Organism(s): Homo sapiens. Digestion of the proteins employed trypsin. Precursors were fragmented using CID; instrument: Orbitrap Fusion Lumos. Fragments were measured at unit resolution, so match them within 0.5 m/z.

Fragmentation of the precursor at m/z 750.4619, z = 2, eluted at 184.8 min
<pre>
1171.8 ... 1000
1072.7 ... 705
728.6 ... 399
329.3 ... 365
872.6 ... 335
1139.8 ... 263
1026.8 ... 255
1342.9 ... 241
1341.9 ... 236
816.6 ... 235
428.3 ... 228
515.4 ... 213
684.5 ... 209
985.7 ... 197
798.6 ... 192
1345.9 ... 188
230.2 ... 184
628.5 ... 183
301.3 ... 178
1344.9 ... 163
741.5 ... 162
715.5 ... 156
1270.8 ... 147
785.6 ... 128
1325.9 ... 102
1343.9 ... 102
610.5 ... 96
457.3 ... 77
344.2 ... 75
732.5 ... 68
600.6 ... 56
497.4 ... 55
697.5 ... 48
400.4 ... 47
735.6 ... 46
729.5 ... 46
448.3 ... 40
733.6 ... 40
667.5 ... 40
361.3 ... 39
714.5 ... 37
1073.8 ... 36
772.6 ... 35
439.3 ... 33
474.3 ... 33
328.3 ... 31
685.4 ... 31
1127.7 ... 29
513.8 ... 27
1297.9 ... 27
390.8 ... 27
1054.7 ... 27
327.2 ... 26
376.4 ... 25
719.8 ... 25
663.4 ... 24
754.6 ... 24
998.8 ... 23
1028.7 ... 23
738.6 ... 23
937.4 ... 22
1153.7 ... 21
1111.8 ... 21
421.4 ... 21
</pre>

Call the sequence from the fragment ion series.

Precursor m/z 750.4619 at 2+ works out to 1498.909 Da neutral mass.

The y ladder begins at 19.018 (water plus a proton) and is read from the C-terminus:
y2 361.3: +342.3 = a gap consistent with R + W
y3 474.3: +113.0 = L/I
y5 684.5: +210.2 = a gap consistent with L/I + P
y6 785.6: +101.1 = T
y7 872.6: +87.0 = S
y8 985.7: +113.1 = L/I
y9 1072.7: +87.0 = S
y10 1171.8: +99.1 = V
Subtracting the last y ion from MH+: 328.1 = V with the terminal +229.16

b-ion series, N-terminus onward, starting at 1.007 (a proton):
b1 329.3: +328.3 = V with the terminal +229.16
b2 428.3: +99.0 = V
b3 515.4: +87.1 = S
b4 628.5: +113.1 = L/I
b5 715.5: +87.0 = S
b6 816.6: +101.1 = T
b8 1026.8: +210.2 = a gap consistent with L/I + P
b9 1139.8: +113.0 = L/I
b10 1325.9: +186.1 = W
Taking water and the last b ion from MH+ leaves 156.0 = R

Reading, N- to C-terminus: (tmt)-VVSLST<210.2>LWR (unresolved stretches are given as masses). I and L are not distinguished.

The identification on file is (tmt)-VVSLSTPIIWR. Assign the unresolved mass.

210.2 = PI (calculated 210.137)
Whole peptide: calculated 1498.907 Da, measured 1498.909.

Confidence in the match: 99%
Marked peaks:
301.3 → a1
329.3 → b1
344.2 → y2-NH3
361.3 → y2
400.4 → a2
428.3 → b2
457.3 → y3-NH3
474.3 → y3
497.4 → b3-H2O
515.4 → b3
600.6 → a4
610.5 → b4-H2O
628.5 → b4
667.5 → y5-NH3
684.5 → y5
685.4 → y5 isotope
697.5 → b5-H2O
715.5 → b5
741.5 → precursor-H2O^2+
785.6 → y6
798.6 → b6-H2O
816.6 → b6
872.6 → y7
985.7 → y8
998.8 → a8
1026.8 → b8
1054.7 → y9-H2O
1072.7 → y9
1073.8 → y9 isotope
1111.8 → a9
1139.8 → b9
1153.7 → y10-H2O
1171.8 → y10
1297.9 → a10
1325.9 → b10